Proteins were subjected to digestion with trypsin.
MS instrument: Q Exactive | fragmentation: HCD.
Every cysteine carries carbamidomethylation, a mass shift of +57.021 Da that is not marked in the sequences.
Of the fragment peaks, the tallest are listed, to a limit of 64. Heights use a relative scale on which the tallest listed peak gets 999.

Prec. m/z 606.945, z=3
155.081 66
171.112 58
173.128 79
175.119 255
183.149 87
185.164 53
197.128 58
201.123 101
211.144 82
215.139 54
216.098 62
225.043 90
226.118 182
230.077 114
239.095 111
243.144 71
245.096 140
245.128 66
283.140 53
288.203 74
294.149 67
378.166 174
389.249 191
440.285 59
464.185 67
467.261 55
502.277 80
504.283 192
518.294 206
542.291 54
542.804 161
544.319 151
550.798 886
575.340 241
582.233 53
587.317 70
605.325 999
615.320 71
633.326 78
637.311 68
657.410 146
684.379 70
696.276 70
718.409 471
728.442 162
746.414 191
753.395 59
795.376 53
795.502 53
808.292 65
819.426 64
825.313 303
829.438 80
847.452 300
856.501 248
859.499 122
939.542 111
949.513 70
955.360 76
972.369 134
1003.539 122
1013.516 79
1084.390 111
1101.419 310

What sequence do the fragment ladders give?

A neutral mass of 1817.813 Da follows from the precursor at m/z 606.945 with charge 3+.

y series | from C-terminus | start H2O + H+ (19.018):
y1 175.119: +156.101 = R
y2 288.203: +113.084 = L/I
y3 389.249: +101.046 = T
y4 518.294: +129.045 = E
y5 605.325: +87.031 = S
y6 718.409: +113.084 = L/I
y7 847.452: +129.043 = E
From the last y ion to the intact peptide (MH+): 971.37 = a stretch of undetermined residues

b series, N-terminal residue first, counted from a proton (1.007):
b2 230.077: +229.070 = a gap that fits D + N (order open)
b? 582.233: +352.156 = a stretch of undetermined residues
b? 696.276: +114.043 = N
b? 825.313: +129.037 = E
b? 1101.419: +276.106 = a gap that fits E + F (order open)

b 825.313 plus y 847.452 differs from the neutral mass plus two protons by 147.06 = F

Partial sequence: <gap 229.070><gap 352.156>NEFELSETLR. L stands for leucine or isoleucine, which have the same mass.

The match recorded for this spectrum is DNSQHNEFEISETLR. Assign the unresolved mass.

The gap of 229.070 is DN, calculated 229.070.
The gap of 352.156 is SQH, calculated 352.150.
Calculated mass 1817.818 Da; observed 1817.813 Da.

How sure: 99%
Peak annotations:
- y(5), 605.325
- y(6), 718.409
- b(9), 1101.419
- b(7), 825.313
- y(7), 847.452
- y(1), 175.119
- y(4), 518.294
- y(3), 389.249
- b(2), 230.077
- b(9)-NH3, 1084.390
- internal-IS, 201.123
- y(7)-H2O, 829.438
- internal-IS-CO, 173.128
- b(8)-NH3, 955.360
- y(2), 288.203
- b(6), 696.276
- y(5)-H2O, 587.317
- b(7)-NH3, 808.292
- internal-SQ, 216.098
- internal-TL-H2O, 197.128
- internal-TL, 215.139
- b(5), 582.233
- y(13) 2+, 795.376